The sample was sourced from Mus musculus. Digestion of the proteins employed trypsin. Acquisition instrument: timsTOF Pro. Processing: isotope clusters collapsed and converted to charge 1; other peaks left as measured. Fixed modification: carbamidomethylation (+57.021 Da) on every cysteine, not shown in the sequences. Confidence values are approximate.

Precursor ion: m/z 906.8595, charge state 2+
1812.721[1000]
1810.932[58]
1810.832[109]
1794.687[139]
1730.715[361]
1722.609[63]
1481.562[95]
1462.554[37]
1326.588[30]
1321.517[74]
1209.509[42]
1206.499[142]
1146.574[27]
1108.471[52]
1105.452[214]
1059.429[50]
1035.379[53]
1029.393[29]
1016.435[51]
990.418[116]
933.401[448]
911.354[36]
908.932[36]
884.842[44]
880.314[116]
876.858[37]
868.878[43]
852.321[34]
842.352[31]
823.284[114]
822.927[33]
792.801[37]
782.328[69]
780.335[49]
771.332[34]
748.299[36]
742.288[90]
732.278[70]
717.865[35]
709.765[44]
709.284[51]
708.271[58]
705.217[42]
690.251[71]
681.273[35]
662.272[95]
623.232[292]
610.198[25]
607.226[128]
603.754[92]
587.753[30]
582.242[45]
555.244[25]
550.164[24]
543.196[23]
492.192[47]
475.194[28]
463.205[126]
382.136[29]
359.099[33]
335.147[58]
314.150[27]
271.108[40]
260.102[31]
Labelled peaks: y2 +CR (335.147), y3 +Q (463.205), y4 +C (623.232), y8 (933.401), y9 +G (990.418), y10 +N(deam) (1105.452), y11 +T (1206.499), y11^2 (603.754), y12 +D (1321.517), y13 +C (1481.562), b4 (492.192), b5 +D (607.226), b6 +T (708.271), b7 +N(deam) (823.284), b8 +G (880.314), y13-18^2 (732.278), b3-18 (314.150), b6-18 (690.251), a8 (852.321)
Leading candidate: MTVCDTN(deam)GPGGVCQCR
Confidence in the match: 0.99
Modifications: deamidation on N7
Molecular formula: C68H113N23O27S4
Error: -0.8 ppm
Explained intensity: 41%
Bonds covered: 9 of 15
Source protein: Tumor-associated calcium signal transducer 2 (Tacstd2, Q8BGV3)
Protein's organism: Mus musculus
Precursor neutral mass: 1811.704 Da
Residues the ladder does not order: M1-V3, P9-V12, C15-R16